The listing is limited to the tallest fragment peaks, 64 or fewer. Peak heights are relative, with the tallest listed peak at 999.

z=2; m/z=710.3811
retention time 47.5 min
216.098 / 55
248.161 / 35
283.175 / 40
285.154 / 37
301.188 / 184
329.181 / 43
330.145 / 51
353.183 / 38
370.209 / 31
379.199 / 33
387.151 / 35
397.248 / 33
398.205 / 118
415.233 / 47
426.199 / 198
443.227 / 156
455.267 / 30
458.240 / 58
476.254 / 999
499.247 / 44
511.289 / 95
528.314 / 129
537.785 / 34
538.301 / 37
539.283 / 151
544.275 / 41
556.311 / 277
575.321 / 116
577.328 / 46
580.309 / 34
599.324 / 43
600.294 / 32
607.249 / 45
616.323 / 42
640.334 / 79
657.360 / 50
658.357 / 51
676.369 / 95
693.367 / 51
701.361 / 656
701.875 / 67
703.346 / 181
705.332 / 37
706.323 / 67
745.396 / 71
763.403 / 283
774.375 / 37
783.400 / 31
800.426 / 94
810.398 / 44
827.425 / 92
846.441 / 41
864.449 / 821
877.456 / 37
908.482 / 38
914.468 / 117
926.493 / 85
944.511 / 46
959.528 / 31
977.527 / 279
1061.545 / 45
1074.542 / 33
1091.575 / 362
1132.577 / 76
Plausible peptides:
1. TGGINITSTVPMTK	0.99
Modifications: none
Calculated monoisotopic mass: 1418.7439 Da
Backbone bonds with an ion: 10 of 13
Measured neutral mass: 1418.748 Da
Residues the ladder does not order: T1-G3, T13-K14
Fragment ions: 248.161 y2; 379.199 y3; 476.254 y4; 575.321 y5; 676.369 y6; 763.403 y7; 864.449 y8; 977.527 y9; 1091.575 y10; 216.098 b3; 329.181 b4; 443.227 b5; 556.311 b6; 657.360 b7; 944.511 b10; 458.240 y4-H2O; 658.357 y6-H2O; 745.396 y7-H2O; 846.441 y8-H2O; 959.528 y9-H2O; 1074.542 y10-NH3; 537.785 y10-NH3²⁺; 426.199 b5-NH3; 538.301 b6-H2O; 539.283 b6-NH3; 640.334 b7-NH3; 827.425 b9-H2O; 926.493 b10-H2O; 301.188 a4; 415.233 a5; 528.314 a6; 285.154 int. GIN; 330.145 int. PMT

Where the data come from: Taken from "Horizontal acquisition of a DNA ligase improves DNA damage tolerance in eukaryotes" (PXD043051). Sample source (organism): Adineta vaga. The sample: material: whole animal soluble protein extract. Proteins were proteolysed with trypsin. The spectra were recorded on timsTOF Pro.